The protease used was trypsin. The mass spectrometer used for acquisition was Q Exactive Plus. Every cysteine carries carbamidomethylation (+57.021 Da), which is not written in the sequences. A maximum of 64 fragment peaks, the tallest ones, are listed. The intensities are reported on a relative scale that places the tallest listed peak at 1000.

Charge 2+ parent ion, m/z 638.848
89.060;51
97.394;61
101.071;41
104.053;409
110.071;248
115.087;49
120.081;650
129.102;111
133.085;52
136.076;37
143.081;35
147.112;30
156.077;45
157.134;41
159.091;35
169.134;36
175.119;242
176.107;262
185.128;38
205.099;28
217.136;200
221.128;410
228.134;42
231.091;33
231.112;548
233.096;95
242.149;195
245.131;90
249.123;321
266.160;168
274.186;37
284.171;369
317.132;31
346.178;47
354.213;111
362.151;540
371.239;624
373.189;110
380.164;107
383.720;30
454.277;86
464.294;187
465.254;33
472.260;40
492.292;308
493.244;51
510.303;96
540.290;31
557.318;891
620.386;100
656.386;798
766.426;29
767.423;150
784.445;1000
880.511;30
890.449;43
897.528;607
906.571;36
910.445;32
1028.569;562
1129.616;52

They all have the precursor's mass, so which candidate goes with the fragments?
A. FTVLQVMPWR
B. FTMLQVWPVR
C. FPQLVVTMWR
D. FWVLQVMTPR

B, FTMLQVWPVR.

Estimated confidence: 99%
Labelled peaks: 784.445 -> y6, 557.318 -> y4, 656.386 -> y5, 120.081 -> imm. F, 371.239 -> y3, 897.528 -> y7, 1028.569 -> y8, 231.112 -> b2-H2O, 362.151 -> b3-H2O, 221.128 -> a2, 104.053 -> imm. M, 249.123 -> b2, 175.119 -> y1, 217.136 -> internal ML-CO, 242.149 -> internal LQ, 767.423 -> y6-NH3, 354.213 -> y3-NH3, 373.189 -> internal MLQ, 380.164 -> b3, 233.096 -> internal TM, 245.131 -> internal ML, 1129.616 -> y9, 493.244 -> b4, 346.178 -> internal TML, 228.134 -> internal QV, 101.071 -> imm. Q, 472.260 -> internal MLQV, 274.186 -> y2, 159.091 -> imm. W, 465.254 -> a4, 540.290 -> y4-NH3, 205.099 -> internal TM-CO